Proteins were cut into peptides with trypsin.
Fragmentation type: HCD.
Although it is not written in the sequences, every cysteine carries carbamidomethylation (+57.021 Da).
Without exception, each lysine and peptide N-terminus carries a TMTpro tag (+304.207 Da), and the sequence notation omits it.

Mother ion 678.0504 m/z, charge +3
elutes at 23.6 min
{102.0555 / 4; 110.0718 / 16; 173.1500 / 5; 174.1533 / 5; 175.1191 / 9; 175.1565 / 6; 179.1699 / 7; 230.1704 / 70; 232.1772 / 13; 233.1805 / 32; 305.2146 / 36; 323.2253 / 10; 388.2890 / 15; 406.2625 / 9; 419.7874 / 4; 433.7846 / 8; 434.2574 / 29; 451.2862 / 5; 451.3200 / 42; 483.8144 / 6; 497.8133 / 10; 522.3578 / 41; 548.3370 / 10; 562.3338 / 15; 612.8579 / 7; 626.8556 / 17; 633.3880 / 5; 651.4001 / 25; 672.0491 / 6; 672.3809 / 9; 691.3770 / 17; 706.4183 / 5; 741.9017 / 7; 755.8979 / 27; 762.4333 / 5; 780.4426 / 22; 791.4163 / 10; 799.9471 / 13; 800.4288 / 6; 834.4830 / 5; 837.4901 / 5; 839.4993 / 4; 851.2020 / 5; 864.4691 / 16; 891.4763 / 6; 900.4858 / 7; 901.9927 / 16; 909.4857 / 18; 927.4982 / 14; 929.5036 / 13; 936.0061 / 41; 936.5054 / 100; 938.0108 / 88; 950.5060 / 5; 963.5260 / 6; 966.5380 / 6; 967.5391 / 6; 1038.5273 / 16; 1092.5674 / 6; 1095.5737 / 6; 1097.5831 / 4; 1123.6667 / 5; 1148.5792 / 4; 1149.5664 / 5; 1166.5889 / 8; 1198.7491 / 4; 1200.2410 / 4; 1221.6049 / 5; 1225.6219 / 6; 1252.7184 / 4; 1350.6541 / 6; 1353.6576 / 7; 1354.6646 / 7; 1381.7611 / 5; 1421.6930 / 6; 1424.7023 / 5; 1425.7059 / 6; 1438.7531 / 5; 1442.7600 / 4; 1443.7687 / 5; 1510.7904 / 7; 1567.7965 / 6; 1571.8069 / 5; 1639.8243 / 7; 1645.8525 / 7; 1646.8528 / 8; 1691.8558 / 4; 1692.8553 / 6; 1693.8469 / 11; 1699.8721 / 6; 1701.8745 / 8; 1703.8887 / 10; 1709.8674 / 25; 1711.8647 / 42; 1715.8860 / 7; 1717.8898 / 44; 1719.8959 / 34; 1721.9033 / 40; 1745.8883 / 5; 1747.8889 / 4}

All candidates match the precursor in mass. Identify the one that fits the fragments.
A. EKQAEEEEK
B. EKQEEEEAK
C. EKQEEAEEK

B - EKQEEEEAK. The b and y ions that match come to 8 for A, 18 for B and 14 for C.

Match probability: 99%
Annotated peaks: y1+ at 451.3200; y2+ at 522.3578; y3+ at 651.4001; y4+ at 780.4426; y5+ at 909.4857; y6+ at 1038.5273; y7+ at 1166.5889; y8++ at 799.9471; b1+ at 434.2574; b2++ at 433.7846; b3++ at 497.8133; b4+ at 1123.6667; b4++ at 562.3338; b5++ at 626.8556; b6++ at 691.3770; b7+ at 1510.7904; b7++ at 755.8979; b8++ at 791.4163; y3-H2O+ at 633.3880; y4-H2O+ at 762.4333; y5-H2O+ at 891.4763; y7-H2O+ at 1148.5792; y7-NH3+ at 1149.5664; a1+ at 406.2625; p-H2O+++ at 672.0491; p-NH3+++ at 672.3809; Imm-E at 102.0555; tag ion at 305.2146